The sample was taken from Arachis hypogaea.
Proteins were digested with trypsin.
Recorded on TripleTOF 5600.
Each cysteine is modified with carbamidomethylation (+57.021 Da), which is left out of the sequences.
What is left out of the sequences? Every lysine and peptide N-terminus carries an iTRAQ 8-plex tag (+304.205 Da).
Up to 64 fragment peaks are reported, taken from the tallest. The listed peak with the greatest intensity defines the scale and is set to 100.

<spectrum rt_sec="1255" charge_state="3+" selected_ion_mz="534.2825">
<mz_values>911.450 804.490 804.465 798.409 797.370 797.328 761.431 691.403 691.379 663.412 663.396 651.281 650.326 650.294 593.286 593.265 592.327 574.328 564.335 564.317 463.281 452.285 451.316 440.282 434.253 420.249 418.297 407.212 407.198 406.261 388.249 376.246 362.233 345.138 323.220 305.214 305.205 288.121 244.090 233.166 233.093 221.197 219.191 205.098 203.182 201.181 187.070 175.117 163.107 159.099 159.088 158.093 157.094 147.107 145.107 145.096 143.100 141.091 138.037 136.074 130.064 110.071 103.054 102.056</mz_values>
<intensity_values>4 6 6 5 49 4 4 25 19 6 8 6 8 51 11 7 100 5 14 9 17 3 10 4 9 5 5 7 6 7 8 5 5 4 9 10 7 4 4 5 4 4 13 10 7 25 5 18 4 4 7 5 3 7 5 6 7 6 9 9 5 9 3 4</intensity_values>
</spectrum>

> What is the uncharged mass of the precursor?
First m/z − 1.00728, then × 3: 1599.826 Da.

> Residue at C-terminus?
That is arginine (R).

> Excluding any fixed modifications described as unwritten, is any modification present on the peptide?
None to report.

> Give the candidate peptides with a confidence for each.
1. TGEVIFGGETMR: 0.99

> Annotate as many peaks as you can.
102.056 = imm(E); 158.093 = y1-NH3; 175.117 = y1; 205.098 = internal FG; 288.121 = internal GET; 305.214 = whole tag; 345.138 = internal GGET; 406.261 = b1; 407.212 = y3; 463.281 = b2; 564.335 = a3; 592.327 = b3; 593.265 = y5; 650.294 = y6; 663.396 = a4; 691.403 = b4; 797.370 = y7; 804.465 = b5

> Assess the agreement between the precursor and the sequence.
m/z calculated: 534.2817. Resulting error: +1.4 ppm.